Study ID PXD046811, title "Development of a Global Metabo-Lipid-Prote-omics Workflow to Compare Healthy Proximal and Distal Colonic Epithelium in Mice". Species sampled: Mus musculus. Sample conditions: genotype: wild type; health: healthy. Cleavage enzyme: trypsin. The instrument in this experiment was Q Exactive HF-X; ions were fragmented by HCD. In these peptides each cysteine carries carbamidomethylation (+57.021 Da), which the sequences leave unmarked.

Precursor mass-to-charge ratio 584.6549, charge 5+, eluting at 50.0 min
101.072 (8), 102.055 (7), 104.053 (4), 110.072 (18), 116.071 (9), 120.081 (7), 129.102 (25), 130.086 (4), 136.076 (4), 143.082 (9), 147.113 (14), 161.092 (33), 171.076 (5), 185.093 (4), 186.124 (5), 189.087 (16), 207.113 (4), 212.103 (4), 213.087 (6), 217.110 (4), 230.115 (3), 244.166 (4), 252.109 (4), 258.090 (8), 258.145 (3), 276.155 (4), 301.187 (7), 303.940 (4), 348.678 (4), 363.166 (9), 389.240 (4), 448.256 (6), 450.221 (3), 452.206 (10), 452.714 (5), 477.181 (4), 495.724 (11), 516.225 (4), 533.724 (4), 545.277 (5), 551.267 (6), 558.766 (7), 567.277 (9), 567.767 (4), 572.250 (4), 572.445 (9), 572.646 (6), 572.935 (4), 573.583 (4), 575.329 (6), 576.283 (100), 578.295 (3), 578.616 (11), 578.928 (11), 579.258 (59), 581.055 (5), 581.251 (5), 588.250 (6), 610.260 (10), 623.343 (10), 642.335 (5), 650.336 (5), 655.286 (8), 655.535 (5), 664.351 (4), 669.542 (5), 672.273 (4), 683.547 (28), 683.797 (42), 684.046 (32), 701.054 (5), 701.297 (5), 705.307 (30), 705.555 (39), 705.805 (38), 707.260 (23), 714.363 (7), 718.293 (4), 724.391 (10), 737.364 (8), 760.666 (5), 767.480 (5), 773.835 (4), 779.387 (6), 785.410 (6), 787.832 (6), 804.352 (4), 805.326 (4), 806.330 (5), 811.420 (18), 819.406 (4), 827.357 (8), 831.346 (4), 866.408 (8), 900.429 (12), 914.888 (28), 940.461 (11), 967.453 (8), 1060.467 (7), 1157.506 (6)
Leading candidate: TSGGHAEHEGKPYCNHPCYSAMFGPK
ID confidence: 99%
Modifications: only the fixed ones
Molecular formula: C125H179N37O39S3
Theoretical neutral mass: 2918.2323 Da
Bonds covered: 13 of 25
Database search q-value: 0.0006
From protein: Cysteine-rich protein 1 (Crip1, P63254)
Location: 39-64
Measured neutral mass: 2918.238 Da
Peptide ends: one end was not made by the enzyme
Residues whose order the peaks leave open: T1-S2, G3-H5, A6-E7, H8-K11, P12-H16, A21-M22
Peak labels: 102.06 [Imm-E]; 104.05 [Imm-M]; 110.07 [Imm-H]; 120.08 [Imm-F]; 129.10 [y1-18]; 130.09 [y1-17]; 136.08 [Imm-Y]; 147.11 [y1]; 161.09 [a2]; 171.08 [b2-18]; 189.09 [b2]; 244.17 [y2]; 252.11 [GGH internal]; 301.19 [y3]; 448.26 [y4]; 579.26 [y10(2+)]; 581.06 [parent-18(5+)]; 581.25 [parent-17(5+)]; 588.25 [b16(3+)]; 610.26 [y15(3+)]; 650.34 [y6]; 737.36 [y7]; 760.67 [y19(3+)]; 827.36 [y21(3+)]; 900.43 [y8]; 914.89 [y15(2+)]; 1060.47 [y9]; 1157.51 [y10]